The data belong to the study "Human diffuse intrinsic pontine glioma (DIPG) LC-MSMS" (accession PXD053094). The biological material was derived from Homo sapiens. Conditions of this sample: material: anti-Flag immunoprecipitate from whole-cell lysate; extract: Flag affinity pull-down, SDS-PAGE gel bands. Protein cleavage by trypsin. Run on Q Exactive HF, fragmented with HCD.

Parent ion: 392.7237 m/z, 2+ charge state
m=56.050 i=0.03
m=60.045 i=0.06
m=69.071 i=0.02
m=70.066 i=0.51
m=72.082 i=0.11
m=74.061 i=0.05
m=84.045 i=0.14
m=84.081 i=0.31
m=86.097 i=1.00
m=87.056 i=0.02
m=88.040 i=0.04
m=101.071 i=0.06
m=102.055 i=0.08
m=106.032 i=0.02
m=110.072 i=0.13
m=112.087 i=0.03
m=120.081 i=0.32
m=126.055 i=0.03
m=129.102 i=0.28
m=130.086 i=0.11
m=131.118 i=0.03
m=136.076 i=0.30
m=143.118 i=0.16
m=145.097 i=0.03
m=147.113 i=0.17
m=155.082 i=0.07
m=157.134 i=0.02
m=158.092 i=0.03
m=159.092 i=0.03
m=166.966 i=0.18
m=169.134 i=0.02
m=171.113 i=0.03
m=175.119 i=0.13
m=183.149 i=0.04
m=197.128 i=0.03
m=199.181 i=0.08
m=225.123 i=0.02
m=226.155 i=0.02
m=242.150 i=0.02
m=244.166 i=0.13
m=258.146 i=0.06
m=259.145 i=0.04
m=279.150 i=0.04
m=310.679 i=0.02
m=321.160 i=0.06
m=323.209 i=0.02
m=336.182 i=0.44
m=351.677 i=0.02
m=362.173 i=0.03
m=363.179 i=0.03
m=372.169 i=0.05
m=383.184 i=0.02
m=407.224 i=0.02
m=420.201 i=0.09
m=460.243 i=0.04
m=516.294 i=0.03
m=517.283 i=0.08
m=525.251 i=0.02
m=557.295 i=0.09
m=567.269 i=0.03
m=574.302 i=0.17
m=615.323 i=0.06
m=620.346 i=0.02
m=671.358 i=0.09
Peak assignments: 147.113 is y1+ +K, 321.160 is y2+ +C(pam), 517.283 is y4+ +PV, 259.145 is y4++, 574.302 is y5+ +G, 671.358 is y6+ +P, 336.182 is y6++, 129.102 is y1-H2O+, 130.086 is y1-NH3+, 183.149 is a2+, 155.082 is int PG, 169.134 is int PV-CO, 197.128 is int PV, 525.251 is int PGPVC(pam), 70.066 is immonium P, 72.082 is immonium V, 84.081 is immonium K-NH3, 86.097 is immonium L/I
Shortlist: {"IPGPVC(pam)K": "90%"}
Modifications: propionamide on C6; Molecular formula: C35H61N9O9S; Bond coverage: 5 of 6; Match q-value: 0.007; Source protein: Ribosome biogenesis protein BRX1 homolog (BRIX1, Q8TDN6); Order not shown by the fragments: P4-V5